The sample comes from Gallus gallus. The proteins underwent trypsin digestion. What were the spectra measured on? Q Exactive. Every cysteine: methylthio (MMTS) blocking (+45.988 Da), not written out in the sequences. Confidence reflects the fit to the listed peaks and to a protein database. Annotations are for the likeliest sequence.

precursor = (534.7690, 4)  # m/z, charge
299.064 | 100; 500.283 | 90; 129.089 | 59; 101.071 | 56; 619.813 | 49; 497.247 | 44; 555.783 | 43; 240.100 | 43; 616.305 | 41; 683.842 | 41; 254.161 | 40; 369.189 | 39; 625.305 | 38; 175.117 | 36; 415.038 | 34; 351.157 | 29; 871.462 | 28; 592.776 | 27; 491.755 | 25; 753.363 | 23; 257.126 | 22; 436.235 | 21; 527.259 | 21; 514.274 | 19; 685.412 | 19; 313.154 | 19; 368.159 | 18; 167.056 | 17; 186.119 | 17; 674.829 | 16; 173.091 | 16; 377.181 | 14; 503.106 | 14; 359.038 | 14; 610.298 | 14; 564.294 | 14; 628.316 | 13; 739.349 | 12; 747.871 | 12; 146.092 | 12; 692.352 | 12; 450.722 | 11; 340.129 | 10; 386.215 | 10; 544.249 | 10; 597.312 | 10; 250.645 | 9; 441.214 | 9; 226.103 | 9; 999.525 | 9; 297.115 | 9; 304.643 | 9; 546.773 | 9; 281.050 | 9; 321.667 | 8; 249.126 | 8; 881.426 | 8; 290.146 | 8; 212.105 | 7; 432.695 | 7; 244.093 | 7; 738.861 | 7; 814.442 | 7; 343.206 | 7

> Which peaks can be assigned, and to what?
175.117 y1 +R | 290.146 y2 +D | 500.283 y4 +PI | 250.645 y4^2 | 343.206 y6^2 +GK | 814.442 y7 +E | 871.462 y8 +G | 436.235 y8^2 | 999.525 y9 +Q | 564.294 y10^2 +Q | 628.316 y11^2 +Q | 692.352 y12^2 +Q | 254.161 b2 +RP | 369.189 b3 +D | 497.247 b4 +Q | 249.126 b4^2 | 625.305 b5 +Q | 313.154 b5^2 | 753.363 b6 +Q | 377.181 b6^2 | 881.426 b7 +Q | 441.214 b7^2 | 616.305 b16^3 | 491.755 y9-NH3^2 | 555.783 y10-NH3^2 | 619.813 y11-NH3^2 | 683.842 y12-NH3^2 | 747.871 y13-NH3^2 | 304.643 b5-NH3^2 | 432.695 b7-NH3^2 | 597.312 a5 | 244.093 int DQ | 257.126 int QQ | 101.071 immonium Q

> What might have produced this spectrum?
RPDQQQQQQQGEGKPIDR
Assignment confidence: very strong

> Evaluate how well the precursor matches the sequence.
Theoretical m/z = 534.7690, thus error = 0.0 ppm.

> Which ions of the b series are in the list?
b2, b3, b4, b5, b6, b7 and b16.

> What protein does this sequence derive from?
SERPINE1 mRNA binding protein 1 (SERBP1, A0A8V1A031), residues 135 to 152; the same sequence is also encoded elsewhere (other genes: 1).